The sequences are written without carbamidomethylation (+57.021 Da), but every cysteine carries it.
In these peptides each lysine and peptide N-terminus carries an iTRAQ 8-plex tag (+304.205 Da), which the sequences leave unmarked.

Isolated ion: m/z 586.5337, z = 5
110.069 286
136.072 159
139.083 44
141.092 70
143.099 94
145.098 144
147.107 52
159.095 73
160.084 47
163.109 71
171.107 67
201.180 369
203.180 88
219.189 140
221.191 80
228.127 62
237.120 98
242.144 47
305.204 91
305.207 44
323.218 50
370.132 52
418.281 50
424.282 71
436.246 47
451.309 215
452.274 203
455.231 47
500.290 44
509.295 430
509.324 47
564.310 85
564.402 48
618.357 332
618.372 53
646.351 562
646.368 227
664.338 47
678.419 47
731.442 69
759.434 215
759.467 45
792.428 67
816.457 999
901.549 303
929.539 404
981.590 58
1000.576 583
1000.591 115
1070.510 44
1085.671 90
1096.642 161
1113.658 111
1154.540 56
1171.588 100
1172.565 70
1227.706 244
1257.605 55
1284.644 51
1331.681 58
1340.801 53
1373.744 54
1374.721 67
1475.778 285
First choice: FGHLGLAINLITYDDRFNLK (confidence 0.99)
Elemental formula: C122[13C]14H214N34[15N]2O35
Monoisotopic mass: 2927.6483 Da
Precursor error: -5.5 ppm
Species: Mus musculus
Observed mass: 2927.632 Da
Residues the ladder does not order: Y13-D14, R16-N18
Peak annotations: 451.309 y1 | 564.402 y2 | 981.590 y5 | 1096.642 y6 | 1374.721 y8 | 1475.778 y9 | 1000.576 y14^2+ | 452.274 b1 | 509.295 b2 | 646.368 b3 | 759.434 b4 | 816.457 b5 | 929.539 b6 | 1000.591 b7 | 1113.658 b8 | 1227.706 b9 | 1340.801 b10 | 424.282 a1 | 618.372 a3 | 731.442 a4 | 901.549 a6 | 1085.671 a8 | 110.069 immonium H | 136.072 immonium Y

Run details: Sample origin: Mus musculus. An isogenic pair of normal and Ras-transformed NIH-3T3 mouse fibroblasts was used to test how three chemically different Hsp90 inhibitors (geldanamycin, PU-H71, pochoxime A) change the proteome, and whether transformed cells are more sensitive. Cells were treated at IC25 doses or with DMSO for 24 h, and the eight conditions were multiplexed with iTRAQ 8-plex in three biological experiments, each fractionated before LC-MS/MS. Experimental condition: material: cultured fibroblast cells; time: 24 h treatment; medium: DMEM with 10% fetal bovine serum; mixed in run: normal NIH-3T3 and Ras-transformed NIH-3T3 cells treated with vehicle (DMSO), geldanamycin, PU-H71 or pochoxime A. Protease: trypsin. Tandem mass spectra were obtained on TripleTOF 5600.